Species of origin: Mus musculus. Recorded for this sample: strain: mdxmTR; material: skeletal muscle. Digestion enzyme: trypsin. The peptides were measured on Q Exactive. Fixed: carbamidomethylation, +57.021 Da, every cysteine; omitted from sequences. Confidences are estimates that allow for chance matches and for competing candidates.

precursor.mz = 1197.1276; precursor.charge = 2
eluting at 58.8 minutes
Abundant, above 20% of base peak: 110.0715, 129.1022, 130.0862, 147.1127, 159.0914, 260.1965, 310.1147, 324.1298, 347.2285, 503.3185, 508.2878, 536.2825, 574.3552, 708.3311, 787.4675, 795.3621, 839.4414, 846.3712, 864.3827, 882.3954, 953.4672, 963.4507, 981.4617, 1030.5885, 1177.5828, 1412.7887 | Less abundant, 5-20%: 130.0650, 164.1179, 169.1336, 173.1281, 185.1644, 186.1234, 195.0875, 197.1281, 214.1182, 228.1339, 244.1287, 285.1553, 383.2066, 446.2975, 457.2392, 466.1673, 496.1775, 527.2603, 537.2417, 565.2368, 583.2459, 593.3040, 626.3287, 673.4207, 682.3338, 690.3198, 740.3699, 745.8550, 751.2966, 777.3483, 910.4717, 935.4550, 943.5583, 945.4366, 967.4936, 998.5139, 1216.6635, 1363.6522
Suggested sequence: VLGEHGDSSVPVWSGVNVAGVSLK
P(correct): 0.99
PTMs: none; Calculated monoisotopic mass: 2392.2387 Da; Mass error: +0.8 ppm; Bonds covered: 17 of 23; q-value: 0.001; Protein match: L-lactate dehydrogenase A chain (Ldha, P06151); Location: 189-212; Neutral mass: 2392.241 Da; Residues the ladder does not order: V1-H5, P11-V12, G15-V16
Interpreted peaks: 110.0715 imm(H), 129.1022 y1-18, 130.0862 y1-17, 147.1127 y1, 159.0914 imm(W), 169.1336 int. VP-28, 185.1644 a2, 186.1234 int. VN-28, 195.0875 int. HG, 197.1281 int. VP, 214.1182 int. VN, 228.1339 int. VAG, 244.1287 int. SGV, 260.1965 y2, 285.1553 int. NVA, 310.1147 int. HGD, 324.1298 int. GEH, 347.2285 y3, 383.2066 int. PVW, 446.2975 y4, 503.3185 y5, 508.2878 a5, 527.2603 int. PVWSG, 536.2825 b5, 574.3552 y6, 593.3040 b6, 626.3287 int. PVWSGV, 673.4207 y7, 682.3338 b13^2, 690.3198 b7-18, 708.3311 b7, 777.3483 b8-18, 787.4675 y8, 795.3621 b8, 864.3827 b9-18, 882.3954 b9, 943.5583 y10, 953.4672 a10, 963.4507 b10-18, 981.4617 b10, 1030.5885 y11, 1177.5828 b12, 1216.6635 y12, 1363.6522 b13, 1412.7887 y14